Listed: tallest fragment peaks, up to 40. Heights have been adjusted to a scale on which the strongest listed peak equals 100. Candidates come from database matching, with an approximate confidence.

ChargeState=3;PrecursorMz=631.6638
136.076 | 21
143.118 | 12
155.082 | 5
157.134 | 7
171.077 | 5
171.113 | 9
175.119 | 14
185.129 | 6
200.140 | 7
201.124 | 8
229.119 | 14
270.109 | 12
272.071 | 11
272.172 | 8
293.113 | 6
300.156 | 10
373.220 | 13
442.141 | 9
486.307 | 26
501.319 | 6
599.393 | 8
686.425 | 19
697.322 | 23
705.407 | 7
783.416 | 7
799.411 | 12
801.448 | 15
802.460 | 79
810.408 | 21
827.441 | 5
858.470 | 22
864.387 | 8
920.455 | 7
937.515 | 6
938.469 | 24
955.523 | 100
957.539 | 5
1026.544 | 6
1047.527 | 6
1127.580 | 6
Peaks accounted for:
175.119  y1 +R
272.172  y2 +P
373.220  y3 +T
486.307  y4 +L
599.393  y5 +L
686.425  y6 +S
801.448  y7 +D
858.470  y8 +G
955.523  y9 +P
697.322  b5
810.408  b6 +L
938.469  b7 +Q
937.515  y9-H2O
920.455  b7-H2O
155.082  internal PG
201.124  internal SL
270.109  internal PGD
136.076  Imm-Y
Proposed peptide: KYFEELQPGDSLLTPR
Est. probability: 99%
Mods: none
Molecular formula: C86H133N21O27
Calculated monoisotopic mass: 1891.9680 Da
Share of listed intensity explained: 59%
Cleavages seen: 11 of 15
Residues whose order the peaks leave open: K1-E5

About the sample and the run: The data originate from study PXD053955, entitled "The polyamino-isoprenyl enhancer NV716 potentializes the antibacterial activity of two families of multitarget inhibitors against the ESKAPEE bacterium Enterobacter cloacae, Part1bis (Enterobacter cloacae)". This sample is of Enterobacter cloacae origin. Sample details: strain: ATCC 23355; material: cell lysate; extract: streptavidin enrichment of click-labelled proteins. The protease used was trypsin. Spectrometer: Q Exactive Plus. Fragment peaks have been charge-reduced to 1+ wherever their charge could be determined.